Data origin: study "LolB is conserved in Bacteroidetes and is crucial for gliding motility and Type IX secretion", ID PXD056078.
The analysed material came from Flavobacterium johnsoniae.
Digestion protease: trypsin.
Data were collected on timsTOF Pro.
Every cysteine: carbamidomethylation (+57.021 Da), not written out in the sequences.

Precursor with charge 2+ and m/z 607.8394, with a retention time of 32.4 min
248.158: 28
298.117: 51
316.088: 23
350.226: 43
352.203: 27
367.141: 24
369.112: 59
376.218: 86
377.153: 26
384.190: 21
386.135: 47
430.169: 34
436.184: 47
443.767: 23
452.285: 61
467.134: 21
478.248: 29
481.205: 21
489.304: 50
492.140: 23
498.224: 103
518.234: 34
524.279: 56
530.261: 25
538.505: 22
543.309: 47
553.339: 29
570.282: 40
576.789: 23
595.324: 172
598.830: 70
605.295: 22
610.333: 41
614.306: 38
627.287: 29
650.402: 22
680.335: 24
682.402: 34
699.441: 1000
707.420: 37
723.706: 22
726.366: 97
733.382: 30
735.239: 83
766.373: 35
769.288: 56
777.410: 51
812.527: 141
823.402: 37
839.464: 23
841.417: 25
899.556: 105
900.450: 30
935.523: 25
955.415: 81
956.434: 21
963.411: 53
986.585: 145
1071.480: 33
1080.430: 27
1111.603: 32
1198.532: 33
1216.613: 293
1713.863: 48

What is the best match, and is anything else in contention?
NNSSIPILQTK - 0.99

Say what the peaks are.
248.158: y2; 376.218: y3; 489.304: y4; 699.441: y6; 350.226: y6^2; 812.527: y7; 899.556: y8; 986.585: y9; 726.366: b7; 839.464: b8; 682.402: y6-NH3; 298.117: b3-H2O; 386.135: b4-NH3; 498.224: b5-H2O; 598.830: p-H2O^2; 452.285: int(PILQ); 553.339: int(PILQT)

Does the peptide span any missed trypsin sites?
Zero.

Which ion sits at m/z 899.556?
The signal at m/z 899.556 is annotated y8: the last 8 residues (SIPILQTK), charge 1+.

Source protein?
Peptidoglycan/LPS O-acetylase OafA/YrhL, contains acyltransferase and SGNH-hydrolase domains (SAMN05444388_102364, A0A1M5J2W2), residues 4 to 14.

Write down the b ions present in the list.
b7 and b8.